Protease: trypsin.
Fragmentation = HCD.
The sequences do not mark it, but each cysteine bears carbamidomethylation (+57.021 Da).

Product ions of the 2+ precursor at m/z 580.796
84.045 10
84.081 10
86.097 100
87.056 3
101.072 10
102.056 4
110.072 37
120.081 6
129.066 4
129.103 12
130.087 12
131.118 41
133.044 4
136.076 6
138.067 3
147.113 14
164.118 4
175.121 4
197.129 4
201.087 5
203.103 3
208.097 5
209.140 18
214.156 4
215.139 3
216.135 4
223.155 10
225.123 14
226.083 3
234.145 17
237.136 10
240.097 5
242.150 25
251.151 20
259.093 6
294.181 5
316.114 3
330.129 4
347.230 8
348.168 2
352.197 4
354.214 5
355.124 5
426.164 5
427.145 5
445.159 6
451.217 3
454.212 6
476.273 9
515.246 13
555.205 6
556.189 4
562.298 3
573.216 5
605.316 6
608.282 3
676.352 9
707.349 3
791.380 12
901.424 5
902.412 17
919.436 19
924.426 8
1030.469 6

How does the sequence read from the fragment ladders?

For the precursor at m/z 580.796 in charge state 2+, the neutral mass is 1159.577 Da.

y series from the C-terminal end, starting value H2O + H+ (19.018):
y1 147.113: +128.095 = K
y2 234.145: +87.032 = S
y3 347.230: +113.085 = L/I
y4 476.273: +129.043 = E
y5 605.316: +129.043 = E
y6 676.352: +71.036 = A
y7 791.380: +115.028 = D
y8 919.436: +128.056 = Q
Beyond the last y ion, up to the whole peptide (MH+): 241.15 = a gap (could be L/I + Q, in either order)

Result: [241.15]QDAEELSK, incomplete where a mass is shown. I and L are not distinguished.

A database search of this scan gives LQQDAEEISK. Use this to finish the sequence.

LQ accounts for the 241.15 gap (calc. 241.143).
Its calculated mass is 1159.572 Da, and the precursor gives 1159.577.

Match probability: 99%
Annotated peaks: 147.11 = y1 +K | 234.15 = y2 +S | 347.23 = y3 +I | 476.27 = y4 +E | 605.32 = y5 +E | 676.35 = y6 +A | 791.38 = y7 +D | 919.44 = y8 +Q | 242.15 = b2 +LQ | 129.10 = y1-H2O | 130.09 = y1-NH3 | 216.14 = y2-H2O | 901.42 = y8-H2O | 902.41 = y8-NH3 | 451.22 = y8-H2O^2+ | 1030.47 = y9-NH3 | 515.25 = y9-H2O^2+ | 225.12 = b2-NH3 | 352.20 = b3-H2O | 214.16 = a2 | 201.09 = internal-AE | 259.09 = internal-EE | 316.11 = internal-DAE | 330.13 = internal-AEE | 445.16 = internal-DAEE | 84.05 = immonium E-H2O | 84.08 = immonium K-NH3 | 86.10 = immonium L/I | 101.07 = immonium Q | 102.06 = immonium E